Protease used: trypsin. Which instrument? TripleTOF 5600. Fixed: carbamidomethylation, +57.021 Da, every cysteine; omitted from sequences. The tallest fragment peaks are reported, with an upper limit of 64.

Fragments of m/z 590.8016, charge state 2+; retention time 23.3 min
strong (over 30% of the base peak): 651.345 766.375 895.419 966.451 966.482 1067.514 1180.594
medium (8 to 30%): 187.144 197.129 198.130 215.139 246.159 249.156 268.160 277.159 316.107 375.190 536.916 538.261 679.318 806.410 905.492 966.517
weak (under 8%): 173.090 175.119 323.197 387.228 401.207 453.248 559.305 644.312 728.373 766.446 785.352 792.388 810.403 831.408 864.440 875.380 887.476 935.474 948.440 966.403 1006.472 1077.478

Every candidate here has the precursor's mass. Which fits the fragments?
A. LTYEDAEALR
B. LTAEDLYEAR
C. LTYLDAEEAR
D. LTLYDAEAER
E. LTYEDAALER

B, that is, LTAEDLYEAR.

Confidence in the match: 0.99
Peak identities: 175.119 [y1], 246.159 [y2], 538.261 [y4], 651.345 [y5], 766.375 [y6], 895.419 [y7], 966.451 [y8], 1067.514 [y9], 215.139 [b2], 1006.472 [b9], 948.440 [y8-H2O], 197.129 [b2-H2O], 187.144 [a2], 173.090 [internal TA]